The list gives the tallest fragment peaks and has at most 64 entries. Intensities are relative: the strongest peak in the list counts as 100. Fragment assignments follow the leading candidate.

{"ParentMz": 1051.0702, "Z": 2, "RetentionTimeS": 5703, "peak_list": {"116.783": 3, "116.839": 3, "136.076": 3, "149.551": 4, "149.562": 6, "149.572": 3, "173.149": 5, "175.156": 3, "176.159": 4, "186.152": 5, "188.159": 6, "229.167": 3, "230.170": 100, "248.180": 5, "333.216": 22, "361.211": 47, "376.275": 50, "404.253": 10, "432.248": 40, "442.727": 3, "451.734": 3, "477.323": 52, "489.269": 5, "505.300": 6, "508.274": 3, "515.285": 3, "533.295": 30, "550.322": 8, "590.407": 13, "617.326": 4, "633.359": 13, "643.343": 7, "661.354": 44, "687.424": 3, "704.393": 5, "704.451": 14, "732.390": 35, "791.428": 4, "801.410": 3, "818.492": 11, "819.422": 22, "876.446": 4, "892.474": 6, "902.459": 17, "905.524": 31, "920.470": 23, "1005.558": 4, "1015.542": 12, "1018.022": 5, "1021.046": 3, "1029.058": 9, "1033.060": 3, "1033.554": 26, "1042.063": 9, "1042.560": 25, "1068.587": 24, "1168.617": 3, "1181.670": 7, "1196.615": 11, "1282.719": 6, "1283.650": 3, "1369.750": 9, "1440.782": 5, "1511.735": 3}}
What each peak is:
376.275: y1 +K(+229.16)
477.323: y2 +T
590.407: y3 +I
704.451: y4 +N
818.492: y5 +N
905.524: y6 +S
1068.587: y7 +Y
1181.670: y8 +L
1282.719: y9 +T
1369.750: y10 +S
1440.782: y11 +A
361.211: b1 +(+229.16)-M
432.248: b2 +A
533.295: b3 +T
661.354: b4 +Q
732.390: b5 +A
819.422: b6 +S
920.470: b7 +T
1033.554: b8 +L
1196.615: b9 +Y
1283.650: b10 +S
1511.735: b12 +NN
687.424: y4-NH3
515.285: b3-H2O
643.343: b4-H2O
801.410: b6-H2O
902.459: b7-H2O
1015.542: b8-H2O
333.216: a1
404.253: a2
505.300: a3
633.359: a4
704.393: a5
791.428: a6
892.474: a7
1005.558: a8
1168.617: a9
1042.063: precursor-H2O++
1042.560: precursor-NH3++
136.076: imm Y
230.170: cleaved tag
Sequence: (+229.16)-MATQASTLYSNNITK(+229.16) (confidence 0.99)
Calculated monoisotopic mass: 2100.1291 Da
Mass error: -1.5 ppm
Neutral mass: 2100.126 Da
Residues whose order the peaks leave open: none

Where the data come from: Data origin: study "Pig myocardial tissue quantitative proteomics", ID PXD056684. Origin (species): Sus scrofa domesticus. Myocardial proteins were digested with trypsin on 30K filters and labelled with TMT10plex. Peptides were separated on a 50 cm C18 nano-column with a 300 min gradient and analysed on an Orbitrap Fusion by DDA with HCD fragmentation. Recorded for this sample: strain: Large White; material: myocardial tissue. Digested with trypsin. Instrument: Orbitrap Fusion; fragmentation: HCD.